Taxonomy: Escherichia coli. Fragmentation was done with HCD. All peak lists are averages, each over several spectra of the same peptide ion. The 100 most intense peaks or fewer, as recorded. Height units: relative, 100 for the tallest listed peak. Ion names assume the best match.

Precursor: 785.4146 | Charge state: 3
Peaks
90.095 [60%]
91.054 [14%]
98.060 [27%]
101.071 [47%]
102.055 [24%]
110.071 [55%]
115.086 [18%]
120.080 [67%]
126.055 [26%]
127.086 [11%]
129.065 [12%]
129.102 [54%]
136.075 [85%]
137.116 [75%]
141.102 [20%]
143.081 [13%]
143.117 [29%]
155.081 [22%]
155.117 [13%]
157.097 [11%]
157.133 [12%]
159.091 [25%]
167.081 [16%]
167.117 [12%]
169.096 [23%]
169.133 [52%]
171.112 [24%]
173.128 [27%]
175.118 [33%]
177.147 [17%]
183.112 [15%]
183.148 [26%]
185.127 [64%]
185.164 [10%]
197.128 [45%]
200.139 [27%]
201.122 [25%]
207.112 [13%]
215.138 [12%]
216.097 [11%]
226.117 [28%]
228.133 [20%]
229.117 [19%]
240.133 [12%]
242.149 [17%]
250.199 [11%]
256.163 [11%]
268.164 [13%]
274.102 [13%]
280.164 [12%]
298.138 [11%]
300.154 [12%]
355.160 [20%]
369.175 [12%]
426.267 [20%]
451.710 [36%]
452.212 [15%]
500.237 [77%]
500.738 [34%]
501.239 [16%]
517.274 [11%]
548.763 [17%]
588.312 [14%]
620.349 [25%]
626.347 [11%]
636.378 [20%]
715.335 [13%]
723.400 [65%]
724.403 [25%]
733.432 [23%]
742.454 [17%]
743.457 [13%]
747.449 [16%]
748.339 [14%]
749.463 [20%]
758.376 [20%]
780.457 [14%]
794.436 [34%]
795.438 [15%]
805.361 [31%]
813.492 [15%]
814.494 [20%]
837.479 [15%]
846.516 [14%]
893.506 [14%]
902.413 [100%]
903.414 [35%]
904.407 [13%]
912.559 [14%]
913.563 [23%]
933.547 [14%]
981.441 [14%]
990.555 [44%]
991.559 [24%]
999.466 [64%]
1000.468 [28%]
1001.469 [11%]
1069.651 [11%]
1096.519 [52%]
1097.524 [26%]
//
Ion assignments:
185.127	y1 +R[Label:13C(6)15N(4)]
256.163	y2 +A
517.274	y4 +FN
588.312	y5 +A
250.199	b2 +IK[Label:13C(6)15N(2)]
636.378	b6
749.463	b7 +L
846.516	b8 +P
933.547	b9 +S
167.117	y1-H2O
102.055	imm E
120.080	imm F
First choice: IK[Label:13C(6)15N(2)]LSGELPSPLNPPPGC[Carboxymethyl]AFNAR[Label:13C(6)15N(4)]
Confidence: high, 90%
Molecular formula: C92[13C]12H166N22[15N]6O31S | Calculated mass: 2353.2219 Da | Intensity explained: 11% | Source protein: Dipeptide transport ATP-binding protein DppF (dppF, P37313) | Protein positions: 277-298 | Taxon: Escherichia coli